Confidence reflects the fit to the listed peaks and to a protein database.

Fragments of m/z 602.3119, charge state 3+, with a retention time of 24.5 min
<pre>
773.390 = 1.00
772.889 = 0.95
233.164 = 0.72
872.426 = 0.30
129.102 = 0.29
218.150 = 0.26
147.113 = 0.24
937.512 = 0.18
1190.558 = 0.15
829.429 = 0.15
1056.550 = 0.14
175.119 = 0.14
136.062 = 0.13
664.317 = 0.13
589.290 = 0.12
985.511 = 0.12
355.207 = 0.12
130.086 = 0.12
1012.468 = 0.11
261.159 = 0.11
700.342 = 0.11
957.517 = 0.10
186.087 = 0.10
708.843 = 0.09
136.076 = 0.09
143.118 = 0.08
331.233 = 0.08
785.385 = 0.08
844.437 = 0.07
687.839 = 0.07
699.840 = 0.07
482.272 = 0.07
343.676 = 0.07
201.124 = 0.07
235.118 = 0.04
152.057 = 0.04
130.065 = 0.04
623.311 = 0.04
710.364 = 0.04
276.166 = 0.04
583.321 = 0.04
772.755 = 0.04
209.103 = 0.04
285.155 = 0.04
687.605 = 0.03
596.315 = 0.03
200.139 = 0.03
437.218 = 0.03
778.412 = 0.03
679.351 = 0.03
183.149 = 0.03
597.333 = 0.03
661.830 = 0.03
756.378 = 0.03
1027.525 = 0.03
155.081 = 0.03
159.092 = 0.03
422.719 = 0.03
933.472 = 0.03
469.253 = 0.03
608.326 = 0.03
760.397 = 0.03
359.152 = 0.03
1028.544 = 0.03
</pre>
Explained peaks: 129.102 is y(1)-18, 130.086 is y(1)-17, 136.076 is immonium Y, 147.113 is y(1), 200.139 is y(2)-18, 201.124 is y(2)-17, 209.103 is int(HA), 218.150 is y(2), 233.164 is a(2), 261.159 is b(2), 355.207 is y(3), 596.315 is p-18^3, 597.333 is y(5), 623.311 is y(10)^2, 687.839 is y(11)^2, 760.397 is y(6), 772.889 is y(13)^2, 773.390 is y(13)^2 M+1, 785.385 is b(13)-18^2, 829.429 is y(14)^2, 1027.525 is b(9)-18
Possible peptides: {"FIGIEREAEYLEHAK": "confident"}
Monoisotopic mass: 1803.9155 Da
Matched intensity: 59%
Bonds covered: 9 of 14
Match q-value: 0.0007
Protein: DNA methyltransferase CcrM (ccrMIM, B8GZ33)
Measured neutral mass: 1803.914 Da
Stretches of unproven order: G3-I4, R6-E9, L11-E12

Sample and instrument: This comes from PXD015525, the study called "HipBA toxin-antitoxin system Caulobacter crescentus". The sample material stems from Caulobacter vibrioides NA1000. Proteins were subjected to digestion with trypsin. Acquisition: HCD on Q Exactive.